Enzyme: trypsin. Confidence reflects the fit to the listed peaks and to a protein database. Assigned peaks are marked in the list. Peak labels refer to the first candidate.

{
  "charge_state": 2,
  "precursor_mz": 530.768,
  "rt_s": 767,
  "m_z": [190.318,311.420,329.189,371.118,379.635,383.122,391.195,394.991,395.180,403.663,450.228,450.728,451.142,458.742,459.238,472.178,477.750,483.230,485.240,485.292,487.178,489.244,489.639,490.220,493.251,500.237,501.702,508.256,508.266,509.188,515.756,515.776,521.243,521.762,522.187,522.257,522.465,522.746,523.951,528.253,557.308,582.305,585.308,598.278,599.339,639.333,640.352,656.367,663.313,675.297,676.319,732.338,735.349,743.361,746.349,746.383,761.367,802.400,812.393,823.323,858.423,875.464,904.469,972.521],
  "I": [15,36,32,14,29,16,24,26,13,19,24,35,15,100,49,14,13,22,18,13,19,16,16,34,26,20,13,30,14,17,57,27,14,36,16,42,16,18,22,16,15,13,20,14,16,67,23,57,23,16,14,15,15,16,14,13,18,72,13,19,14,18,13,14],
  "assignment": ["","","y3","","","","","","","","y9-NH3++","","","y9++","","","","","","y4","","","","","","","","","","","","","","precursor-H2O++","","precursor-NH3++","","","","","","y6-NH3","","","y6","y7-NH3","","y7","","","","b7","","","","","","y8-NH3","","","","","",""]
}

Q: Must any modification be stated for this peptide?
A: Yes, it carries carbamidomethylation on the N-terminus.

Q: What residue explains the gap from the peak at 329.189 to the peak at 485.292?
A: The peaks are 156.103 apart, matching arginine (R) with residue mass 156.101.

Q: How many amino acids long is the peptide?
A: The peptide has 10 residues.

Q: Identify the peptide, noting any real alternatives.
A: (cam)-SPYGGGRPGR
Confidence: 0.85
Other candidates: another sequence or form 0.15